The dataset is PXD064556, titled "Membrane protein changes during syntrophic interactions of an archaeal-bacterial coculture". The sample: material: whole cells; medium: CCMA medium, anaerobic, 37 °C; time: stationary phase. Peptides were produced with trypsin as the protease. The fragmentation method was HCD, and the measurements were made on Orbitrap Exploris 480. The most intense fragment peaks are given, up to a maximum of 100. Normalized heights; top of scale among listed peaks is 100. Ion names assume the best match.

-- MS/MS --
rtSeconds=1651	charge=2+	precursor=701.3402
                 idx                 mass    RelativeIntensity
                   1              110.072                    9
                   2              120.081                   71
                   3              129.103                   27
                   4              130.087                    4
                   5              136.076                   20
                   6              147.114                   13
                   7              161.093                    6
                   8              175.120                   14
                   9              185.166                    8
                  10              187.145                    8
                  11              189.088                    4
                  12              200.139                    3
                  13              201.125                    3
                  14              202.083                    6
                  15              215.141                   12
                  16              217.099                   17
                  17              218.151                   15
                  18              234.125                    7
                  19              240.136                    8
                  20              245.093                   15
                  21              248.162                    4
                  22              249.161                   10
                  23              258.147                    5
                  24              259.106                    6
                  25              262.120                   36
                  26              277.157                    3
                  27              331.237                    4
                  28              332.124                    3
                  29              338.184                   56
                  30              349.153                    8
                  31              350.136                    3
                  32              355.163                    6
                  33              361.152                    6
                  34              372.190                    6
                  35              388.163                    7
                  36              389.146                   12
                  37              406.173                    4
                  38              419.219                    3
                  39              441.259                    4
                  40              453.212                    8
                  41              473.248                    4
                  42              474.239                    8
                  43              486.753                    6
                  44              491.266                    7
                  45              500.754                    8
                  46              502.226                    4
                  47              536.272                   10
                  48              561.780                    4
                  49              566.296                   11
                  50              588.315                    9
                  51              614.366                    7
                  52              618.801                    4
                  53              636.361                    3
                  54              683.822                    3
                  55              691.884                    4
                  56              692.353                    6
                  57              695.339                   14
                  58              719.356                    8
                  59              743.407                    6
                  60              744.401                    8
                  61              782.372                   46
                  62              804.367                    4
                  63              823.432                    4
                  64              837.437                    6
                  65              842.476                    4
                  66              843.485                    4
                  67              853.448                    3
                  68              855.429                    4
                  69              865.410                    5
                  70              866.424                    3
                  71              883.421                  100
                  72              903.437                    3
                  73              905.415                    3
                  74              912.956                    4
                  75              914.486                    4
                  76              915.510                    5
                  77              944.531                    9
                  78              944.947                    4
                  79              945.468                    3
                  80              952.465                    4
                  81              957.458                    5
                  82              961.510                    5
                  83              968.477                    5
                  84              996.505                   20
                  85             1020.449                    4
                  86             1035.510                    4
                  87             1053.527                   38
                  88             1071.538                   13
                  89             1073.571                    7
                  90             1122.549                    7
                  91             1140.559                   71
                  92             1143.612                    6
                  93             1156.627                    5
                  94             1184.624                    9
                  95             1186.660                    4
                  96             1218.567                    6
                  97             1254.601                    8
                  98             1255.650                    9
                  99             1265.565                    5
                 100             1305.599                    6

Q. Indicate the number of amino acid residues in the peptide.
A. 12 residues in total.

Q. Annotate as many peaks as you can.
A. 120.081 [immonium F], 136.076 [immonium Y], 161.093 [internal-TS-CO], 175.120 [y1], 187.145 [internal-LT-CO], 189.088 [internal-TS], 202.083 [internal-NS], 215.141 [internal-LT], 234.125 [a2], 240.136 [internal-SGL-H2O], 245.093 [b2-NH3], 258.147 [internal-SGL], 259.106 [internal-NSG], 262.120 [b2], 332.124 [b3-NH3], 338.184 [y2], 349.153 [b3], 372.190 [internal-NSGL], 388.163 [b4-H2O], 389.146 [b4-NH3], 406.173 [b4], 453.212 [y3], 561.780 [y10-H2O²⁺], 566.296 [y4], 618.801 [y11-H2O²⁺], 695.339 [y5], 782.372 [y6], 865.410 [y7-H2O], 883.421 [y7], 996.505 [y8], 1035.510 [y9-H2O], 1053.527 [y9], 1122.549 [y10-H2O], 1140.559 [y10], 1254.601 [y11]

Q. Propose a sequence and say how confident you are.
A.
* FNSGLTSELDYR (confidence 0.99)
Likely interfering peptide: LYADKGAFTLDDAMANNAAK, charge 3, m/z 700.68; its peaks: 147.114 [y1], 218.151 [y2], 277.157 [b2], 588.315 [y6], 719.356 [y7], 905.415 [y9], 1020.449 [y10]